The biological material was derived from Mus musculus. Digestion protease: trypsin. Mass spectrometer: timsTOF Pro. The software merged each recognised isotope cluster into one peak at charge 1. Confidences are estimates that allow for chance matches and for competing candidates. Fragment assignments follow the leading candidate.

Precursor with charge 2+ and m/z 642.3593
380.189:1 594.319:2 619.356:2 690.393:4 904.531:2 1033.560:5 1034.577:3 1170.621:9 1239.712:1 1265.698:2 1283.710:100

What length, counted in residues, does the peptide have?
The peptide has 10 residues.

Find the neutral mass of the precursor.
1282.704 Da [(m/z − 1.00728) × 2].

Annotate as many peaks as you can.
619.356 -> y_5 | 690.393 -> y_6 +A | 904.531 -> y_7 +K[+86.0368] | 1033.560 -> y_8 +E | 1170.621 -> y_9 +H | 380.189 -> b_3 +IHE | 594.319 -> b_4 +K[+86.0368] | 1283.710 -> parent

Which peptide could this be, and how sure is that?
IHEK[+86.0368]AFSPLR
P(correct): 90%

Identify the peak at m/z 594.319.
m/z 594.319 is assigned as b_4, that is, the first 4 residues (IHEK), charge 1+.

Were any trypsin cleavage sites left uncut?
None.

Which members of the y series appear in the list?
y5, y6, y7, y8 and y9.